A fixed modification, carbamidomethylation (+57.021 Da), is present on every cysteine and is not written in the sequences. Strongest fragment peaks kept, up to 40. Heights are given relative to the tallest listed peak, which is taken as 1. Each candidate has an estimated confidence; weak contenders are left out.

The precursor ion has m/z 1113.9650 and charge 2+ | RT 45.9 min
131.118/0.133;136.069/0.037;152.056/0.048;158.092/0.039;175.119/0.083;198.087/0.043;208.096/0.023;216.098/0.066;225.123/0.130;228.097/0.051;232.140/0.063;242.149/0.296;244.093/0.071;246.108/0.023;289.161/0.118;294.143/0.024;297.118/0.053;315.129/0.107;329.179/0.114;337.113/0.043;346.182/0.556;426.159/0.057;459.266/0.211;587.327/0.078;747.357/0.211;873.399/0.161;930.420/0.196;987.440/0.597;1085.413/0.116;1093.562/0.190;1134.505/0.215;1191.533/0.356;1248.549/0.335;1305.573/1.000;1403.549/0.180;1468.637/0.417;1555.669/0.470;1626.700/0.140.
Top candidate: LQSSSASYGGGFGGGS[Phospho]CQLGGGR, probability 0.99
Modified residues: phosphorylation on S16
Precursor error: -0.3 ppm
Bond coverage: 11 of 22
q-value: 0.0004
Protein's organism: Homo sapiens
Interpreted peaks:
131.118/0.133 ?;136.069/0.037 ?;152.056/0.048 ?;158.092/0.039 y1-NH3;175.119/0.083 y1;198.087/0.043 internal QS-H2O;208.096/0.023 ?;216.098/0.066 internal QS;225.123/0.130 b2-NH3;228.097/0.051 internal SSA-H2O;232.140/0.063 y2;242.149/0.296 b2;244.093/0.071 ?;246.108/0.023 internal SSA;289.161/0.118 y3;294.143/0.024 ?;297.118/0.053 ?;315.129/0.107 ?;329.179/0.114 b3;337.113/0.043 ?;346.182/0.556 y4;426.159/0.057 ?;459.266/0.211 y5;587.327/0.078 y6;747.357/0.211 y7;873.399/0.161 y9-H3PO4;930.420/0.196 y10-H3PO4;987.440/0.597 y11-H3PO4;1085.413/0.116 y11;1093.562/0.190 ?;1134.505/0.215 y12-H3PO4;1191.533/0.356 y13-H3PO4;1248.549/0.335 y14-H3PO4;1305.573/1.000 y15-H3PO4;1403.549/0.180 y15;1468.637/0.417 y16-H3PO4;1555.669/0.470 y17-H3PO4;1626.700/0.140 y18-H3PO4.

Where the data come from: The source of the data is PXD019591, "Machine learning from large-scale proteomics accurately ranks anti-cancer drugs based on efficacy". Species: Homo sapiens. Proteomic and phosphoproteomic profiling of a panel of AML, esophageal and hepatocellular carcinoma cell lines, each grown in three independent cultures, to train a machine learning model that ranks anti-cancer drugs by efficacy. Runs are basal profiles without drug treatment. Sample conditions: material: cancer cell line. Protein digestion was performed with trypsin. Spectrometer: Q Exactive Plus.